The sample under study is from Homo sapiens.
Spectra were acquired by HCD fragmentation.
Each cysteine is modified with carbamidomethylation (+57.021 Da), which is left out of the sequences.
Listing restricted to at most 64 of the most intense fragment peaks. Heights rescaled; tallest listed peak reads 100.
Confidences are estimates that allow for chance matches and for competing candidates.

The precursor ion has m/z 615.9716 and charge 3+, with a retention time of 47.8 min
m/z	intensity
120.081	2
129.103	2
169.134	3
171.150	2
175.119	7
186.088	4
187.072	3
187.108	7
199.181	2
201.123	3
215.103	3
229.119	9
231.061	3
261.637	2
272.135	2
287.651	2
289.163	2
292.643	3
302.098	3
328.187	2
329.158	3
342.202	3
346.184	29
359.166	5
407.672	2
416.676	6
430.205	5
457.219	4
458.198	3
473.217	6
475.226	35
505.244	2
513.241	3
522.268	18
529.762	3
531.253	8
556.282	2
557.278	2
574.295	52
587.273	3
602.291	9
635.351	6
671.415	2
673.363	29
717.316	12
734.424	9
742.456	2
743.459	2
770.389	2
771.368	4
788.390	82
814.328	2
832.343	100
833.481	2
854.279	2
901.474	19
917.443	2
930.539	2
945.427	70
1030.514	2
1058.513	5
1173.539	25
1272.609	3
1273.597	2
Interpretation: RSDATADDLIDVVEGNR
Assignment confidence: 0.99
Other possibilities: -
Formula: C74H124N24O31
Precursor mass error: +3.5 ppm
Source protein: Developmentally-regulated GTP-binding protein 1 (DRG1, Q9Y295)
Location: 222-238
Protein's organism: Homo sapiens
Peak assignments:
mz,ion
175.119,y(1)
187.072,internal-DA
187.108,internal-DV-CO
201.123,internal-DL-CO
215.103,internal-DV
229.119,internal-DL
231.061,internal-DD
272.135,y(2)-NH3
287.651,y(5)(2+)
289.163,y(2)
292.643,b(6)-H2O(2+)
302.098,internal-ADD
328.187,internal-IDV
329.158,y(3)-NH3
342.202,internal-DLI
346.184,y(3)
359.166,b(3)
407.672,b(8)-H2O(2+)
416.676,b(8)(2+)
430.205,b(4)
457.219,y(4)-H2O
458.198,y(4)-NH3
473.217,b(9)(2+)
475.226,y(4)
513.241,b(5)-H2O
529.762,b(10)(2+)
531.253,b(5)
556.282,y(5)-H2O
574.295,y(5)
587.273,b(11)(2+)
602.291,b(6)
673.363,y(6)
717.316,b(7)
771.368,y(7)-NH3
788.390,y(7)
814.328,b(8)-H2O
832.343,b(8)
901.474,y(8)
945.427,b(9)
1030.514,a(10)
1058.513,b(10)
1173.539,b(11)
1272.609,b(12)